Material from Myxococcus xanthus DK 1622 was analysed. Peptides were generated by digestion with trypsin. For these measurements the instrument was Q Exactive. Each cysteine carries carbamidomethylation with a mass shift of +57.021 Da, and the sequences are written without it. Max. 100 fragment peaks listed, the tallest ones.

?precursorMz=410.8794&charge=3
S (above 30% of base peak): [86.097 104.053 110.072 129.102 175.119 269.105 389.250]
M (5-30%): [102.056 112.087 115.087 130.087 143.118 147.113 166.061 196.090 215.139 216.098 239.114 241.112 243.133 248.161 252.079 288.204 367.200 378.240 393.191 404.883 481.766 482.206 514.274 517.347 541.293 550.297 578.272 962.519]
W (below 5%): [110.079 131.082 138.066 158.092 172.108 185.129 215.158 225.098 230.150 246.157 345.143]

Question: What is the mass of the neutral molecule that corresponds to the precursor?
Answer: Neutral mass: 1229.616 Da; formula: (m/z − 1.00728) × 3.

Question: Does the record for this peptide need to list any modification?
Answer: No modifications to list.

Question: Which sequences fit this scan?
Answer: MHTNETKTLR (99%)

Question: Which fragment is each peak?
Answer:
| m/z | ion |
|---|---|
| 86.097 | immonium L/I |
| 102.056 | immonium E |
| 104.053 | immonium M |
| 110.072 | immonium H |
| 112.087 | immonium R-NH3 |
| 158.092 | y1-NH3 |
| 175.119 | y1 |
| 215.139 | int(TL) |
| 216.098 | int(TN) |
| 230.150 | int(TK) |
| 239.114 | int(HT) |
| 241.112 | a2 |
| 269.105 | b2 |
| 288.204 | y2 |
| 345.143 | int(TNE) |
| 367.200 | y9³⁺ |
| 389.250 | y3 |
| 404.883 | parent-H2O³⁺ |
| 481.766 | y8²⁺ |
| 517.347 | y4 |
| 541.293 | y9-H2O²⁺ |
| 550.297 | y9²⁺ |
| 962.519 | y8 |